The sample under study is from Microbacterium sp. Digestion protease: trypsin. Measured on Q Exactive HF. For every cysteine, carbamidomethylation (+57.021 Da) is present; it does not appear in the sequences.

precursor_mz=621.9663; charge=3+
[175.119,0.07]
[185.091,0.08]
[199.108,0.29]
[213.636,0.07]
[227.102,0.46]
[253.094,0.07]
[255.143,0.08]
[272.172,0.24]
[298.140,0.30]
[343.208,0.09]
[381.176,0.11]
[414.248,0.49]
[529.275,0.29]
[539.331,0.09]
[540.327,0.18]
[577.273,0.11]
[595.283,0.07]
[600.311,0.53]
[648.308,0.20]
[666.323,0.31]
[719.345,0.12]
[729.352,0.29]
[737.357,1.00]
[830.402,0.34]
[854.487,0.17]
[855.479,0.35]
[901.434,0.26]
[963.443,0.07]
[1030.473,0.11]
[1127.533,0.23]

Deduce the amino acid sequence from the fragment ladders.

Precursor record: m/z 621.9663 | charge 3+ | neutral mass 1862.877 Da.

y ions read from the C-terminal end; the starting point is water plus a proton (19.018):
y1 175.119: +156.101 = R
y2 272.172: +97.053 = P
y3 343.208: +71.036 = A
y4 414.248: +71.040 = A
y5 529.275: +115.027 = D
y6 600.311: +71.036 = A
y7 729.352: +129.041 = E
y8 830.402: +101.050 = T
y9 901.434: +71.032 = A
y10 1030.473: +129.039 = E
y11 1127.533: +97.060 = P
Gap from the last y ion to MH+: 736.35 = an unresolved gap

Reading the b ions from the N-terminus, with a proton (1.007) as the start:
b2 253.094: +252.087 = a gap, perhaps D + H
b(n) 595.283: +342.189 = a gap, perhaps R + W
b(n) 666.323: +71.040 = A
b(n) 737.357: +71.034 = A
b(n) 963.443: +226.086 = a gap, perhaps E + P

Sequence with mass gaps: [252.087 Da][342.189 Da]AAPEATEADAAPR.

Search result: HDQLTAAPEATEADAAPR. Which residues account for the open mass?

The gap of 252.087 is HD, calculated 252.086.
The gap of 342.189 is QLT, calculated 342.190.
The whole peptide comes to 1862.876 Da, against 1862.877 measured.

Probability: 99%
Fragment annotation: [(737.357, "b_7"), (600.311, "y_6"), (414.248, "y_4"), (227.102, "PE internal"), (830.402, "y_8"), (666.323, "b_6"), (298.140, "APE internal"), (729.352, "y_7"), (529.275, "y_5"), (199.108, "PE-CO internal"), (901.434, "y_9"), (272.172, "y_2"), (1127.533, "y_11"), (648.308, "b_6-H2O"), (719.345, "b_7-H2O"), (1030.473, "y_10"), (577.273, "b_5-H2O"), (343.208, "y_3"), (255.143, "y_2-NH3"), (595.283, "b_5"), (175.119, "y_1"), (963.443, "b_9"), (253.094, "b_2")]